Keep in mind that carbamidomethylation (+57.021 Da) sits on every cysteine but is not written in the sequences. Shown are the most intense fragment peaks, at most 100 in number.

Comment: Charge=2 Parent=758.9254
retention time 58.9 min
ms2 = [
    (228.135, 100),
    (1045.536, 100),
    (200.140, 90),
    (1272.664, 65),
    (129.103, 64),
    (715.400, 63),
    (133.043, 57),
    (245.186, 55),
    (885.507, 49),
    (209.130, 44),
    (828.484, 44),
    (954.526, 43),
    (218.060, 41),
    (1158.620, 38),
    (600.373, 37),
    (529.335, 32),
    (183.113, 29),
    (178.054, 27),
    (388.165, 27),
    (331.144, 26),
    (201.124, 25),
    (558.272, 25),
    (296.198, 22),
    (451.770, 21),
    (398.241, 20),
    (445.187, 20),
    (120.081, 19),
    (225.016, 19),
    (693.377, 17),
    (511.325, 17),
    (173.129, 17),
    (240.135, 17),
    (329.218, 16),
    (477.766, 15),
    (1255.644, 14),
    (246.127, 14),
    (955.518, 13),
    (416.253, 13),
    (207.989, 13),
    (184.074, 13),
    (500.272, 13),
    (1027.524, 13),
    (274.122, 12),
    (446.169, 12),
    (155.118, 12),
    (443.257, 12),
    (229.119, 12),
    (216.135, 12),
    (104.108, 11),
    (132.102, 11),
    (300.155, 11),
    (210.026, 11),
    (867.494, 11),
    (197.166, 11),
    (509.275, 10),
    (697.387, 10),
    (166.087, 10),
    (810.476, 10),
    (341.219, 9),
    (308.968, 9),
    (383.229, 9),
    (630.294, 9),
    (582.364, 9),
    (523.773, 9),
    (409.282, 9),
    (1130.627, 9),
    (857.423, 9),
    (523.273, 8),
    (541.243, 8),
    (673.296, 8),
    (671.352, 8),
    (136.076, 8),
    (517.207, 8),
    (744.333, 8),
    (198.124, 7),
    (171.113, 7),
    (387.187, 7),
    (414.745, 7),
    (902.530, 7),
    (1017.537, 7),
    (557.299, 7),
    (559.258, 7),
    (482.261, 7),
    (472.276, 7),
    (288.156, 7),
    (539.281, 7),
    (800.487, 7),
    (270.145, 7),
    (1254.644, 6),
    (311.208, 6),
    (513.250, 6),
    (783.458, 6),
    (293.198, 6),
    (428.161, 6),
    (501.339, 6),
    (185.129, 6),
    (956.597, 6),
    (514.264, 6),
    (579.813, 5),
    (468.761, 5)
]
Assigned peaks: 1045.536: b10 | 1272.664: b12 | 715.400: b7 | 133.043: imm C(cam) | 245.186: y2 | 885.507: b9 | 828.484: b8 | 1158.620: b11 | 600.373: b6 | 529.335: b5 | 388.165: internal-CLN | 331.144: internal-LGC | 398.241: b4-H2O | 445.187: internal-GCLN | 693.377: b13++ | 511.325: b5-H2O | 329.218: b3 | 1255.644: b12-NH3 | 416.253: b4 | 1027.524: b10-H2O | 446.169: internal-DLGC | 443.257: b9++ | 216.135: b2 | 132.102: y1 | 300.155: internal-LAD | 867.494: b9-H2O | 697.387: b7-H2O | 810.476: b8-H2O | 341.219: y3-H2O | 582.364: b6-H2O | 523.773: b10++ 13C | 1130.627: a11 | 523.273: b10++ | 198.124: b2-H2O | 387.187: internal-SLAD | 414.745: b8++ | 1017.537: a10 | 288.156: internal-SLS | 800.487: a8 | 270.145: internal-SLS-H2O | 1254.644: b12-H2O | 311.208: b3-H2O | 501.339: a5 | 514.264: b10-H2O++ | 579.813: b11++
Leading candidate: KSLSLADLGCLNIL
Conf.: high
PTMs: only the fixed ones; Molecular formula: C66H117N17O21S; Mass error: +2.1 ppm; Explained intensity: 49%; Observed mass: 1515.836 Da

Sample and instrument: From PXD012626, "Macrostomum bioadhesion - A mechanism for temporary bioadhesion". Sampled organism(s): Macrostomum lignano. Experimental condition: strain: DV1; material: tail tissue; extract: deglycosylated. The sample was digested using Lys-N. Acquisition details: instrument Q Exactive, fragmentation HCD.